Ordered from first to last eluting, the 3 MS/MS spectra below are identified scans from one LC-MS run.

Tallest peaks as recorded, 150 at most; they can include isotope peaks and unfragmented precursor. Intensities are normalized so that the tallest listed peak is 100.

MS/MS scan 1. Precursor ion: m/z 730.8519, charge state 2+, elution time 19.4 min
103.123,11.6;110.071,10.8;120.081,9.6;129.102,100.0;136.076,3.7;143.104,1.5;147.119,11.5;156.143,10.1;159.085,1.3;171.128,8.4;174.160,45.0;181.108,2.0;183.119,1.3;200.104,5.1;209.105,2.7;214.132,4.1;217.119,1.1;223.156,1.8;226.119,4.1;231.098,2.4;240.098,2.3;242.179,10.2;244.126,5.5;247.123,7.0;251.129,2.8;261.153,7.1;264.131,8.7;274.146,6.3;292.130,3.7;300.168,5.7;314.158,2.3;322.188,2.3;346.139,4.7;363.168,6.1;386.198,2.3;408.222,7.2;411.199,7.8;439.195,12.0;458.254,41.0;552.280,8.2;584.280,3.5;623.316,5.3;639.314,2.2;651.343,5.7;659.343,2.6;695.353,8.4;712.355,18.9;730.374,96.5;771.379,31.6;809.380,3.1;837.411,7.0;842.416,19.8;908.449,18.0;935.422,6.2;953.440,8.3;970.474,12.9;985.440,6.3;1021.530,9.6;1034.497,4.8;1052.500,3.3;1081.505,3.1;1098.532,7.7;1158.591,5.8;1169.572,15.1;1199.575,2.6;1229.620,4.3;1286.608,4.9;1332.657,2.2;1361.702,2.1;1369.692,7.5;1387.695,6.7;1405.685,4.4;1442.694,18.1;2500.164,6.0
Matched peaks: imm. Y = 136.076 | a2 = 264.131 | b2 = 292.130 | b3-NH3 = 346.139 | b3 = 363.168 | y6++ = 386.198 | y3 = 458.254 | y6 = 771.379 | y7 = 842.416 | y8-NH3 = 953.440 | y8 = 970.474 | b9-H2O = 985.440 | y9-NH3 = 1081.505 | y9 = 1098.532 | y10 = 1169.572
Call: QYAQQAPTDPWR - 99%
Theoretical neutral mass: 1459.6844 Da
Matched intensity: 23%
Backbone bonds with an ion: 6 of 11
Measured neutral mass: 1459.689 Da
Specificity: one end was not made by the enzyme

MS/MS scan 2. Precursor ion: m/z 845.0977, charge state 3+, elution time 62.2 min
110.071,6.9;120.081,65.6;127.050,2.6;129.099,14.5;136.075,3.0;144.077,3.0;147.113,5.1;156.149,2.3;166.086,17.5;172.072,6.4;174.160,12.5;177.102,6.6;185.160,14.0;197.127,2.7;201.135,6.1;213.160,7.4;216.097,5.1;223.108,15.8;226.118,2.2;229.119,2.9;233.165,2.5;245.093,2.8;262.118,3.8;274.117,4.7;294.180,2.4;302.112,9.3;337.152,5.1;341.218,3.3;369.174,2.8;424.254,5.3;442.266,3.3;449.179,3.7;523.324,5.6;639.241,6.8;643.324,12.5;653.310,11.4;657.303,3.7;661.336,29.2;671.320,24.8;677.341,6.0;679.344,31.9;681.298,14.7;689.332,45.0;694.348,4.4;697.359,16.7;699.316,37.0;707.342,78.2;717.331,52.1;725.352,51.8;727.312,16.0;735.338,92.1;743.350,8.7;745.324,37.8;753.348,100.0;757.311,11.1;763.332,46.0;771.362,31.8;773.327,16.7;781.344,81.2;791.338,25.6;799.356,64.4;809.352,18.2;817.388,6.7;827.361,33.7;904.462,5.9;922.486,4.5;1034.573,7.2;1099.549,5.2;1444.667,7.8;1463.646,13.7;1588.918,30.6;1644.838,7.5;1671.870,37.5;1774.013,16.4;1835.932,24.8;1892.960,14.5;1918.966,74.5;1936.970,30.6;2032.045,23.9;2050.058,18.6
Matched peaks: imm. H = 110.071 | imm. F = 120.081 | imm. Y = 136.075 | y1 = 166.086 | b2 = 213.160 | y2 = 223.108 | y3 = 337.152 | b3 = 341.218 | b4-H2O = 424.254 | b4 = 442.266 | b5-H2O = 523.324 | y11++ = 671.320 | b9 = 1034.573 | b16 = 1835.932 | b17-H2O = 1918.966 | b17 = 1936.970 | b18-H2O = 2032.045 | b18 = 2050.058
Call: LVQTVHDLQGTITHEYTLFNGF - 99%
Theoretical neutral mass: 2532.2649 Da
Matched intensity: 21%
Backbone bonds with an ion: 11 of 21
Measured neutral mass: 2532.271 Da
Specificity: one end was not made by the enzyme

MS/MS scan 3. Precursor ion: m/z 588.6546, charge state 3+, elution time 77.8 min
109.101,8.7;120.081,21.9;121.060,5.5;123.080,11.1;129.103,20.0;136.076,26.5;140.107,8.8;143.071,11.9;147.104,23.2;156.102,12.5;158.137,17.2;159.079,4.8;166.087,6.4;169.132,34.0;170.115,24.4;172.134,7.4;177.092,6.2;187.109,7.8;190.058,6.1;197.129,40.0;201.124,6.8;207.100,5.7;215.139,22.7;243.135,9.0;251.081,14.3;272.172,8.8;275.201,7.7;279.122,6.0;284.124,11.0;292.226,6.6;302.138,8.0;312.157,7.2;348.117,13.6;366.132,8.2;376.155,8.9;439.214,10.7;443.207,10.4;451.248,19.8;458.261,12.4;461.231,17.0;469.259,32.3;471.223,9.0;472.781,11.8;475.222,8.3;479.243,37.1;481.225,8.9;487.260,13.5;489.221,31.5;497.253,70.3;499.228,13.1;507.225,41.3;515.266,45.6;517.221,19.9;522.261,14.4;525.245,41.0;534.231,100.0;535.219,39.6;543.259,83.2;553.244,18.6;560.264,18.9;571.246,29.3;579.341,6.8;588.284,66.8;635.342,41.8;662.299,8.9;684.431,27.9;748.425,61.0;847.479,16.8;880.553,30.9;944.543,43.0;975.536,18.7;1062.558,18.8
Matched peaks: y1-H2O = 129.103 | imm. Y = 136.076 | a2 = 215.139 | b2 = 243.135 | b4-H2O = 439.214 | y4-CH4SO = 458.261 | y8++ = 472.781 | y4 = 522.261 | y5 = 635.342 | y6-CH4SO = 684.431 | y6 = 748.425 | y7 = 847.479 | y8-CH4SO = 880.553 | y8 = 944.543
Call: EIVDSYLPVILDM[Oxidation]IK - 90%
Theoretical neutral mass: 1762.9427 Da
Matched intensity: 23%
Backbone bonds with an ion: 6 of 14
Measured neutral mass: 1762.942 Da

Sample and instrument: The protease here was trypsin.